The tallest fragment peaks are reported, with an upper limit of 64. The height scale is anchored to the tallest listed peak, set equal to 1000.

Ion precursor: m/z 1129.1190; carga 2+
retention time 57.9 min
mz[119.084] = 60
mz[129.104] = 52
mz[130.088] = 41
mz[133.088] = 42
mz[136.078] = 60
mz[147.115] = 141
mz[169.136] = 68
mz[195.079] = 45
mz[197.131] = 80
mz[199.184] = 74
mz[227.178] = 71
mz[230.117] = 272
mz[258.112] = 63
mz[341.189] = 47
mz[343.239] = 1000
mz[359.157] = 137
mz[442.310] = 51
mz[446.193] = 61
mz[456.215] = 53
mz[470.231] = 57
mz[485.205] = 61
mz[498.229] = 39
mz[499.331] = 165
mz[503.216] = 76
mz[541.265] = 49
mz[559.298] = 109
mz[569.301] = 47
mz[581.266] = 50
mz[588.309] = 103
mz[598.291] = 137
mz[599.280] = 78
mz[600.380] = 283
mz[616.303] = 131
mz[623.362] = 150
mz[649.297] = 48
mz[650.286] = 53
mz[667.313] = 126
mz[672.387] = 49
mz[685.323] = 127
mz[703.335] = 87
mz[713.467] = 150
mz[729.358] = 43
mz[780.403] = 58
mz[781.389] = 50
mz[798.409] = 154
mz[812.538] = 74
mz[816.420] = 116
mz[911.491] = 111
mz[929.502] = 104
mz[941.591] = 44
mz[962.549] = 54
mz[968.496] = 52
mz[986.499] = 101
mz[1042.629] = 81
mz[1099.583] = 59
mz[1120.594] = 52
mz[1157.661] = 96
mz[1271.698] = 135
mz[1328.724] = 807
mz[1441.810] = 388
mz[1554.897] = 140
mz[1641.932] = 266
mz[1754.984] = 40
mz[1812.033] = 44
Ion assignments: y1 147.115, y3 343.239, y4 442.310, y5 499.331, y6 600.380, y7 713.467, y8 812.538, y10 1042.629, y11 1157.661, y12 1271.698, y13 1328.724, y14 1441.810, y15 1554.897, y16 1641.932, y18 1812.033, b2 230.117, b3 359.157, b4 446.193, b5 503.216, b6 616.303, b7 703.335, b8 816.420, b9 929.502, y1-H2O 129.104, y1-NH3 130.088, b5-H2O 485.205, b6-H2O 598.291, b6-NH3 599.280, b7-H2O 685.323, b8-H2O 798.409, b9-H2O 911.491, a6 588.309, precursor-NH3^2+ 1120.594, internal VP-CO 169.136, internal VP 197.131, internal LL-CO 199.184, internal LL 227.178, internal QE 258.112
Best candidate: TQESGLSLLGNDTEVITGVPVK, 0.99
Modifications: none
Formula: C97H165N25O36
Monoisotopic mass: 2256.1849 Da
Share of listed intensity explained: 79%
Bonds covered: 18 of 21
Protein: CdaA regulatory protein CdaR (CNY62_03630, A0A1D2L2N7)
Protein positions: 35-56
Observed mass: 2256.223 Da
Order taken from the database: T1-Q2, T13-E14, P20-V21

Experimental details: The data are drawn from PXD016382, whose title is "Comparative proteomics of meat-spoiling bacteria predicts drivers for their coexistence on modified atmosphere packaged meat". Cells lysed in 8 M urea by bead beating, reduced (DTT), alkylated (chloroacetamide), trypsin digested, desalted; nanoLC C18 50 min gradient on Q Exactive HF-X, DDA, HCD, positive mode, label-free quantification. The protease used was trypsin. Instrument used: Q Exactive HF-X. Fragmentation used: HCD.